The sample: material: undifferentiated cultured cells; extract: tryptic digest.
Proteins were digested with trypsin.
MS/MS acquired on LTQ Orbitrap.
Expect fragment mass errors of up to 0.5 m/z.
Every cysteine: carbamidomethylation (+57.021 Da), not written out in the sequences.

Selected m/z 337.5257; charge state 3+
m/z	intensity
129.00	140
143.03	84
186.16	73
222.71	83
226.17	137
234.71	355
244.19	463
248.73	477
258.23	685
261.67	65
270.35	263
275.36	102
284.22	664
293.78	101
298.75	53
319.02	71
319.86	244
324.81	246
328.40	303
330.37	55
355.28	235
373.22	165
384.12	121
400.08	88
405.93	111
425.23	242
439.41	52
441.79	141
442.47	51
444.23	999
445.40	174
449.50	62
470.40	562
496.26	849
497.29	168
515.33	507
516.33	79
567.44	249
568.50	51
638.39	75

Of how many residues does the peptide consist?
Peptide length = 11 residues.

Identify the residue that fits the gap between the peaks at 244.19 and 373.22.
The interval measures 129.03 and matches glutamate (E), residue mass 129.04.

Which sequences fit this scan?
AGKPAAAAEPK 0.99

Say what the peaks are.
222.71	y4++
226.17	y2-H2O
244.19	y2
248.73	b6++
258.23	y5++
275.36	b7-H2O++
284.22	b7++
293.78	y6++
319.86	b8++
355.28	y3-H2O
373.22	y3
384.12	b9++
425.23	b5
441.79	y9++
444.23	y4
445.40	y4 iso1
470.40	y10++
496.26	b6
497.29	b6 iso1
515.33	y5
516.33	y5 iso1
567.44	b7
568.50	b7 iso1
638.39	b8

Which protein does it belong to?
60S ribosomal protein L6 (Os02g0591700, Q69L78), residues 39 to 49.